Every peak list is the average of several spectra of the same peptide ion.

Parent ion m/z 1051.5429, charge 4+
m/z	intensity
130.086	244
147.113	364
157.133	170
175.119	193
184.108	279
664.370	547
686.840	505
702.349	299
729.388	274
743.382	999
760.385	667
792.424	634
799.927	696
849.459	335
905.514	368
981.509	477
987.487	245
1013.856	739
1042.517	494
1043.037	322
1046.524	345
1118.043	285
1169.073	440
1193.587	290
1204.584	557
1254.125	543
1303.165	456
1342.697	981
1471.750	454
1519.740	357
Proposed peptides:
#1 AIEM[Oxidation]AGIEKDQIGLIVVATTSATHAFPSAAC[Carbamidomethyl]QIQSM[Oxidation]LGIK [highly likely, 90%]
Chemical formula: C182H304N48O59S3
Theoretical neutral mass: 4202.1425 Da
Intensity explained: 60%
Species: Escherichia coli
Annotated peaks:
- y1 +K, 147.113
- y6, 664.370
- y7 +Q, 792.424
- y8 +I, 905.514
- y10 +C[Carbamidomethyl]Q, 1193.587
- y14, 1519.740
- y14²⁺, 760.385
- y21²⁺, 1118.043
- y25²⁺, 1303.165
- b7, 702.349
- b13²⁺, 686.840
- b14²⁺ +L, 743.382
- b15²⁺ +I, 799.927
- b16²⁺ +V, 849.459
- b26²⁺, 1342.697
- y1-NH3, 130.086
- a2, 157.133

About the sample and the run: Sample origin: Escherichia coli. The fragments were produced by HCD.